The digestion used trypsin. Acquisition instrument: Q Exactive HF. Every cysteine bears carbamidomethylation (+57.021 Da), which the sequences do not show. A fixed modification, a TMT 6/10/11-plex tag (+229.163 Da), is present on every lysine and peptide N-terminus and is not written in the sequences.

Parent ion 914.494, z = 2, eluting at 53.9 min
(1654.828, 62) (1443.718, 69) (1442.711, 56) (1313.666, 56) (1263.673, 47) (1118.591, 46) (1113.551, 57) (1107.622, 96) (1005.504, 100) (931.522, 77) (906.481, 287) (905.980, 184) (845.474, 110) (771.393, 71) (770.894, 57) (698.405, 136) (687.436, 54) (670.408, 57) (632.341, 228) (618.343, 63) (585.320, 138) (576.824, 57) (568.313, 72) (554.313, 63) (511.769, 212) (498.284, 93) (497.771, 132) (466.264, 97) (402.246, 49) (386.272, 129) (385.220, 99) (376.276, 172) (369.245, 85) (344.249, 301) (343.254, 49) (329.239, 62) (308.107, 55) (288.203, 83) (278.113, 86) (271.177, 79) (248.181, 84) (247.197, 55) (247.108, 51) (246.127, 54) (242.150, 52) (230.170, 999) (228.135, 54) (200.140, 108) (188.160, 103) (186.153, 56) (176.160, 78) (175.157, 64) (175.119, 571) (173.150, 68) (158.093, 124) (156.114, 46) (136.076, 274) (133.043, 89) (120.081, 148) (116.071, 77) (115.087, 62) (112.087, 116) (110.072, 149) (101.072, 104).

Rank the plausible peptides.
* RESIFCIQYNIR | almost certain

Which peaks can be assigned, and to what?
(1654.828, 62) [unassigned] (1443.718, 69) [y11 13C] (1442.711, 56) [y11] (1313.666, 56) [y10] (1263.673, 47) [b8] (1118.591, 46) [b7-NH3] (1113.551, 57) [y8] (1107.622, 96) [unassigned] (1005.504, 100) [b6-NH3] (931.522, 77) [unassigned] (906.481, 287) [p-NH3++ 13C] (905.980, 184) [p-NH3++] (845.474, 110) [b5-NH3] (771.393, 71) [b10++ 13C] (770.894, 57) [b10++] (698.405, 136) [b4-NH3] (687.436, 54) [unassigned] (670.408, 57) [unassigned] (632.341, 228) [b8++] (618.343, 63) [unassigned] (585.320, 138) [b3-NH3] (576.824, 57) [unassigned] (568.313, 72) [b7++] (554.313, 63) [unassigned] (511.769, 212) [b6++] (498.284, 93) [b2-NH3] (497.771, 132) [unassigned] (466.264, 97) [unassigned] (402.246, 49) [y3] (386.272, 129) [b1] (385.220, 99) [y3-NH3] (376.276, 172) [unassigned] (369.245, 85) [unassigned] (344.249, 301) [unassigned] (343.254, 49) [unassigned] (329.239, 62) [unassigned] (308.107, 55) [int. FC] (288.203, 83) [y2] (278.113, 86) [int. YN] (271.177, 79) [y2-NH3] (248.181, 84) [unassigned] (247.197, 55) [unassigned] (247.108, 51) [unassigned] (246.127, 54) [unassigned] (242.150, 52) [int. IQ] (230.170, 999) [intact tag] (228.135, 54) [int. NI] (200.140, 108) [int. NI-CO] (188.160, 103) [unassigned] (186.153, 56) [unassigned] (176.160, 78) [unassigned] (175.157, 64) [unassigned] (175.119, 571) [y1] (173.150, 68) [unassigned] (158.093, 124) [y1-NH3] (156.114, 46) [unassigned] (136.076, 274) [imm(Y)] (133.043, 89) [imm(C(cam))] (120.081, 148) [imm(F)] (116.071, 77) [unassigned] (115.087, 62) [unassigned] (112.087, 116) [imm(R-NH3)] (110.072, 149) [unassigned] (101.072, 104) [imm(Q)].